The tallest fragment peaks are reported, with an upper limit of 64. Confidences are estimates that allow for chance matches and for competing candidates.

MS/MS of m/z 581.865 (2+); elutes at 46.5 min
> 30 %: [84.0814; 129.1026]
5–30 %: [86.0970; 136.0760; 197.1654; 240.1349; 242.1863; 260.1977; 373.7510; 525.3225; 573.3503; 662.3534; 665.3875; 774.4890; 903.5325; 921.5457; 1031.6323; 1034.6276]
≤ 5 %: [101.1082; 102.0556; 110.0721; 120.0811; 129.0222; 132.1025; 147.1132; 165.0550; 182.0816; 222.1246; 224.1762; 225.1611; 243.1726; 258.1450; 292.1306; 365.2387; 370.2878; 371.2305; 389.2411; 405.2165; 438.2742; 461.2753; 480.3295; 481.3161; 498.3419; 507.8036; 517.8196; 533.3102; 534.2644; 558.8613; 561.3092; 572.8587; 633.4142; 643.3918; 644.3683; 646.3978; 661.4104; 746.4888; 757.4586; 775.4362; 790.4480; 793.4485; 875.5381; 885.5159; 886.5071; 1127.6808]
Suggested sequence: KLKQYIEKL
Probability correct: 99%
Modifications: none; Formula: C55H95N13O14; Monoisotopic mass: 1161.7121 Da; Explained intensity: 63%; Bonds covered: 8 of 8; Organism: Homo sapiens; Neutral mass: 1161.715 Da; Residues the ladder does not order: none
Labelled peaks:
K-NH3 immonium 84.0814
L/I immonium 86.0970
a1 101.1082
E immonium 102.0556
y1 132.1025
Y immonium 136.0760
b2-H2O 224.1762
b2-NH3 225.1611
int EK-H2O 240.1349
b2 242.1863
y2-NH3 243.1726
int EK 258.1450
y2 260.1977
int QY 292.1306
y3-H2O 371.2305
y3 389.2411
int QYI 405.2165
y7++ 461.2753
b4-H2O 480.3295
b4-NH3 481.3161
b4 498.3419
b8-NH3++ 507.8036
y8++ 517.8196
int LKQY 533.3102
precursor-H2O++ 572.8587
precursor-NH3++ 573.3503
a5 633.4142
b5-H2O 643.3918
b5 661.4104
y5 665.3875
b6-NH3 757.4586
b6 774.4890
y6-H2O 775.4362
y6 793.4485
a7 875.5381
b7-H2O 885.5159
b7-NH3 886.5071
b7 903.5325
y7 921.5457
b8 1031.6323
y8 1034.6276

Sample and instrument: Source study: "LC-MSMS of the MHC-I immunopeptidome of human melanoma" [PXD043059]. Derived from Homo sapiens. Recorded for this sample: extract: MHC class I immunoprecipitated peptides. The analysis was done without digesting the sample with a protease. Spectra from orbitrap.